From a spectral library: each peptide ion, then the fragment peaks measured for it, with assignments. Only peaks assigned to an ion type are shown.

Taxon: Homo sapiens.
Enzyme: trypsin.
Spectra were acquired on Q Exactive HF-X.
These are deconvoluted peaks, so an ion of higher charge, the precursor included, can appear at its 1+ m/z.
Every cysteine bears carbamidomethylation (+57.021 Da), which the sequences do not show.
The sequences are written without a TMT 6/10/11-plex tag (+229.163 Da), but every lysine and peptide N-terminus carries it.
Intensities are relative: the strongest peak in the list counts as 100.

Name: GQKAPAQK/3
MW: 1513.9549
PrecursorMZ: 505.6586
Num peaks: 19
230.170 22 cleaved tag
287.192 2 b1
376.276 7 y1
415.250 3 b2
487.307 1 y2-NH3
575.372 3 y3
672.424 20 y4
743.462 4 y5
744.513 6 a3
772.507 11 b3
815.550 13 a4
843.545 12 b4
940.599 1 b5
983.640 3 a6
1011.638 6 b6
1100.719 2 y6
1111.698 2 a7
1139.693 6 b7
1514.963 100 precursor
Posterior probability: 99%

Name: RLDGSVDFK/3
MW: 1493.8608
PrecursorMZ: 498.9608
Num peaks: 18
112.087 8 immonium R-NH3
120.081 29 immonium F
193.639 7 b1^2+
230.170 68 cleaved tag
376.275 47 y1
523.344 60 y2
597.356 10 b3-NH3
614.382 100 b3
638.371 44 y3
654.377 14 b4-NH3
740.426 9 b5-H2O
741.410 21 b5-NH3
758.436 25 b5
829.510 33 a6
857.503 7 b6
881.492 11 y6
955.506 9 b7-NH3
972.531 82 b7
Posterior probability: 99%

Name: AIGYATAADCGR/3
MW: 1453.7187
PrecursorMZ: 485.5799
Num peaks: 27
112.087 6 immonium R-NH3
133.043 8 immonium C(cam)
136.076 53 immonium Y
145.097 11 AT-CO internal
155.081 10 AT-H2O internal
158.092 10 y1-NH3
173.092 12 AT internal
175.119 24 y1
215.114 4 y2-NH3
230.170 45 cleaved tag
232.140 8 y2
273.212 9 a1
301.207 22 b1
375.145 6 y3-NH3
386.297 6 a2
392.171 61 y3
414.291 20 b2
471.313 100 b3
507.198 32 y4
578.235 44 y5
606.382 27 a4
634.376 64 b4
649.272 29 y6
677.419 5 a5
705.414 23 b5
750.320 14 y7
788.451 16 b6-H2O
Posterior probability: 99%

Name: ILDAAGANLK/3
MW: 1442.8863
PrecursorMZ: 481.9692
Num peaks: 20
158.092 4 AN-CO internal
186.087 5 AN internal
230.170 59 cleaved tag
243.109 4 GAN internal
315.259 11 a1
343.254 22 b1
376.276 100 y1
456.338 13 b2
489.360 30 y2
571.365 92 b3
586.376 28 y3-NH3
603.403 24 y3
614.408 5 a4
642.402 88 b4
685.446 4 a5
713.438 35 b5
731.462 5 y5
770.461 44 b6
841.498 7 b7
955.541 5 b8
Posterior probability: 99%